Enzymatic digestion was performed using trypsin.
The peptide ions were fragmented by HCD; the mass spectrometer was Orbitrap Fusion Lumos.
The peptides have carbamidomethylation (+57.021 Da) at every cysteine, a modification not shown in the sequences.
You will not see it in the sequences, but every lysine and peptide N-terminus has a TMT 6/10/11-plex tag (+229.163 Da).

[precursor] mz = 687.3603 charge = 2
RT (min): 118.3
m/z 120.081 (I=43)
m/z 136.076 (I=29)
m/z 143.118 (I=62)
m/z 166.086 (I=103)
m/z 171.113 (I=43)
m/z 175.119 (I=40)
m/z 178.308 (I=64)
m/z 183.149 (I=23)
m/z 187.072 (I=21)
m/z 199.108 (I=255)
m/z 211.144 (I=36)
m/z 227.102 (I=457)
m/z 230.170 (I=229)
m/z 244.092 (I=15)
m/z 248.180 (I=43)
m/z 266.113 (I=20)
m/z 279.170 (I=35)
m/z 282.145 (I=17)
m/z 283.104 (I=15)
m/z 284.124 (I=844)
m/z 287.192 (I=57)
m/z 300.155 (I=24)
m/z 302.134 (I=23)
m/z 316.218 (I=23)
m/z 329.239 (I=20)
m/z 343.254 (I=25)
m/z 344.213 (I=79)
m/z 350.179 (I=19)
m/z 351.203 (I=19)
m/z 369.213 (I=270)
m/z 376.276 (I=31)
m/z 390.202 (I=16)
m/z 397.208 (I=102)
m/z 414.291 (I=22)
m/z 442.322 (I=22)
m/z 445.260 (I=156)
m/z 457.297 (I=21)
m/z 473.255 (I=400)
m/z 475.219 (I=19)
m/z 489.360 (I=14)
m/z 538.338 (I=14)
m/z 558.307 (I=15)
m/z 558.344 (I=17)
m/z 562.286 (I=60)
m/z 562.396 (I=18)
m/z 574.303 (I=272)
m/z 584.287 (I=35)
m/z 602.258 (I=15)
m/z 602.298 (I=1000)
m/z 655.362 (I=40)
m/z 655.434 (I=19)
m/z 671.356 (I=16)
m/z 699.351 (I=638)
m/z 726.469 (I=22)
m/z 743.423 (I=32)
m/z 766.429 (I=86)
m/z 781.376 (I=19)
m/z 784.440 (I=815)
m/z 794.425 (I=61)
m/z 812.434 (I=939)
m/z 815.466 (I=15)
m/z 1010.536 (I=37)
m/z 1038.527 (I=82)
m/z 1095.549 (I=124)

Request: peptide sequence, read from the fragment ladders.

The precursor, m/z 687.3603 with charge state 2+, has neutral mass 1372.706 Da.

With water plus a proton (19.018) as the starting point, the y ladder from the C-terminus reads:
y1 166.086: +147.068 = F
y2 279.170: +113.084 = L/I
y? 562.286: +283.116 = tentatively P + W, order unknown
How far from the last y ion to MH+? 811.43 = a gap, not read here

For the b series, read from the N-terminus and start from a proton (1.007):
b1 287.192: +286.185 = G with the terminal +229.16
b2 344.213: +57.021 = G
b3 473.255: +129.042 = E
b4 602.298: +129.043 = E
b5 699.351: +97.053 = P
b6 812.434: +113.083 = L/I
b8 1038.527: +226.093 = tentatively E + P, order unknown
b9 1095.549: +57.022 = G
From the end of the b ladder to the whole peptide (MH+, less water): 260.15 = tentatively F + L/I, order unknown

Putting the steps together: GGEEPL(226.093 Da)GLF. This is not a full sequence. L is written for L/I.

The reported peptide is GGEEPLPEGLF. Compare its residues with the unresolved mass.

226.093 Da is PE, whose residues add up to 226.095.
The peptide's calculated mass is 1372.708 Da.

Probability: 99%
Fragment assignments:
mz,ion
120.08,Imm-F
143.12,internal-GL-CO
166.09,y1
171.11,internal-GL
183.15,internal-PL-CO
187.07,internal-GE
199.11,internal-EP-CO
211.14,internal-PL
227.10,internal-EP
230.17,tag ion
266.11,internal-PEG-H2O
279.17,y2
282.15,internal-EGL-H2O
284.12,internal-PEG
287.19,b1
300.16,internal-EGL
316.22,a2
344.21,b2
397.21,internal-LPEG
445.26,a3
473.26,b3
562.29,y5
574.30,a4
584.29,b4-H2O
602.30,b4
671.36,a5
699.35,b5
784.44,a6
794.43,b6-H2O
812.43,b6
1010.54,a8
1038.53,b8
1095.55,b9